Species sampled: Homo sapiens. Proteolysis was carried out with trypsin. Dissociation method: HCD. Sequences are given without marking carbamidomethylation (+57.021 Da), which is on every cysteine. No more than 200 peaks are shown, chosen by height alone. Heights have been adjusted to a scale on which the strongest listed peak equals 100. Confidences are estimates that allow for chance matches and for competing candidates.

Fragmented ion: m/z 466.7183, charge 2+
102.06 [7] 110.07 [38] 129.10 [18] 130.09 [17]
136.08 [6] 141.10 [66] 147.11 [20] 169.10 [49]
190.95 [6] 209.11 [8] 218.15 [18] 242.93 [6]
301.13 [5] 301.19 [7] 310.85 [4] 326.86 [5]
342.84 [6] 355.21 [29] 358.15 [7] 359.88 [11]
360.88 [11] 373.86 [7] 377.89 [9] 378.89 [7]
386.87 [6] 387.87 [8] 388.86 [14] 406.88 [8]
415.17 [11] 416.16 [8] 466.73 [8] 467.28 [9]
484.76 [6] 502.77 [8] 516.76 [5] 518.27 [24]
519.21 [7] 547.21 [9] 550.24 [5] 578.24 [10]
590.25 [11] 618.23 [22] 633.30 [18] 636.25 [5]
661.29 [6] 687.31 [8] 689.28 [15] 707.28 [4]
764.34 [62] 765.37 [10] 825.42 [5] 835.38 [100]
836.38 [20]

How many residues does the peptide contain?
It has 8 residues.

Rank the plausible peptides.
{"PAMDYHAK": "99%"}

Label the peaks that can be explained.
[(147.11, "y1"), (218.15, "y2"), (355.21, "y3"), (518.27, "y4"), (633.30, "y5"), (764.34, "y6"), (835.38, "y7"), (169.10, "b2"), (358.15, "b6^2"), (129.10, "y1-H2O"), (130.09, "y1-NH3"), (141.10, "a2"), (209.11, "int(HA)"), (301.13, "int(YH)"), (110.07, "imm(H)"), (136.08, "imm(Y)"), (836.38, "y7 iso1")]

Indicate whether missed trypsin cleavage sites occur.
No, none.

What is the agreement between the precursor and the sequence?
theoretical_mz=466.7184; error=-0.2 ppm.

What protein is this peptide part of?
Fibronectin type-III domain-containing protein 3A (FNDC3A, Q9Y2H6), residues 339 to 346.

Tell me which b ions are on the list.
b2 and b6.